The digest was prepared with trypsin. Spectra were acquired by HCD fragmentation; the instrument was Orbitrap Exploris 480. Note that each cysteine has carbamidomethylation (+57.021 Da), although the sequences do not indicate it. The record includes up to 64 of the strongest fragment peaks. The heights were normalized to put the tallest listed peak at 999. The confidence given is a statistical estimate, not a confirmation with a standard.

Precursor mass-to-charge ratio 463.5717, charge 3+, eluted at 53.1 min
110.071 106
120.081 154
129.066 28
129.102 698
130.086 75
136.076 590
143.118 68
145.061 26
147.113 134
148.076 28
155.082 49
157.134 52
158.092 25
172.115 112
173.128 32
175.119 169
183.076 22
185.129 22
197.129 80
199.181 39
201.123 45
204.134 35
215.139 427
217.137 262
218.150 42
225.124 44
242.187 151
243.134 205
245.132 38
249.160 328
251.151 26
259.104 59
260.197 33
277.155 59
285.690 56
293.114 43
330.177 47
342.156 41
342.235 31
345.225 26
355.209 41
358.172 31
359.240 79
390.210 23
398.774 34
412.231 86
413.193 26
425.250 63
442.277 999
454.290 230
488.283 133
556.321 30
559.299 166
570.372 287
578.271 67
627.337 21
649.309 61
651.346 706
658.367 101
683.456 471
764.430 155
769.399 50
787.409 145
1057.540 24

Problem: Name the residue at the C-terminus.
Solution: Lysine (K)

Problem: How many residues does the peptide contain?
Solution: 14 amino acid residues.

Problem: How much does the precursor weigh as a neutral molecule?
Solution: By the relation M = (m/z − 1.00728) × 3, M is 1387.693 Da.

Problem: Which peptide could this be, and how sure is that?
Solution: MLSGGGVEVFGHAK (confident)

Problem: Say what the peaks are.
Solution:
- 110.071: Imm-H
- 120.081: Imm-F
- 129.102: y1-H2O
- 130.086: y1-NH3
- 147.113: y1
- 201.123: y2-NH3
- 217.137: a2
- 218.150: y2
- 245.132: b2
- 355.209: y3
- 412.231: y4
- 559.299: y5
- 658.367: y6
- 769.399: y7-H2O
- 787.409: y7
- 1057.540: y11